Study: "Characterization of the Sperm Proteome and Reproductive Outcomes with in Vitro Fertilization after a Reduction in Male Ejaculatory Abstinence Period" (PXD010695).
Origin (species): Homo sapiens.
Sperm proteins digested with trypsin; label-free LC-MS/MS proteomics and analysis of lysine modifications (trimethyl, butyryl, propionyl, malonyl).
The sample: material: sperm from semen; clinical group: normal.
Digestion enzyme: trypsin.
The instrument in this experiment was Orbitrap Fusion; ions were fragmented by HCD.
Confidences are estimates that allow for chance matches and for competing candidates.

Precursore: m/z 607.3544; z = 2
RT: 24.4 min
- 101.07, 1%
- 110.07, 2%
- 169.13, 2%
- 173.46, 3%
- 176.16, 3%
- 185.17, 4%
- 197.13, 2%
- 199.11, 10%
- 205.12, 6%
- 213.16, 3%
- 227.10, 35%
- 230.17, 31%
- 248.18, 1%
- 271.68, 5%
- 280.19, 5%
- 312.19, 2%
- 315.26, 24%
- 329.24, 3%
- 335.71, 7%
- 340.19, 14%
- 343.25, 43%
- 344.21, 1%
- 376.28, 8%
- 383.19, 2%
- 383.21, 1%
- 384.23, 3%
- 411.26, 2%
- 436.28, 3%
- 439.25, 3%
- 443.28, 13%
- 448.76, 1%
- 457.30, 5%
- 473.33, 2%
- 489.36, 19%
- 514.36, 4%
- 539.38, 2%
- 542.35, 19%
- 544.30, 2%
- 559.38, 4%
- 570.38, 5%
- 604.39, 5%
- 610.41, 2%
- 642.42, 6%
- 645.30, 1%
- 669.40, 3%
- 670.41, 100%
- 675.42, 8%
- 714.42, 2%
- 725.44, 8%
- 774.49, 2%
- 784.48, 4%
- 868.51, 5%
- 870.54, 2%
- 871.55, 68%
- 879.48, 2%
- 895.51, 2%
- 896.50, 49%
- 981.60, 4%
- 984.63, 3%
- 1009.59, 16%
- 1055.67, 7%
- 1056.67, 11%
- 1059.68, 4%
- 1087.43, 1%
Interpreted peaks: 205.12 -> y2+, 544.30 -> y5+, 329.24 -> b1+, 443.28 -> b2+, 542.35 -> b3+, 670.41 -> b4+, 896.50 -> b6+, 1009.59 -> b7+, 879.48 -> b6-NH3+, 514.36 -> a3+, 642.42 -> a4+, 868.51 -> a6+, 981.60 -> a7+, 340.19 -> internal PEL, 439.25 -> internal PELV, 101.07 -> imm(Q), 230.17 -> tag ion
Peptide: [TMT6plex]-VNVQPELVS, 99%
PTMs: a TMT 6/10/11-plex tag on the N-terminus
Calculated mass: 1212.6917 Da
Mass error: +2.1 ppm
Intensity explained: 45%
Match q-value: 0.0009
Source protein: Geranylgeranyl transferase type-2 subunit beta (RABGGTB, P53611)
Position in protein: 323-331
Stretches of unproven order: P5-E6, V8-S9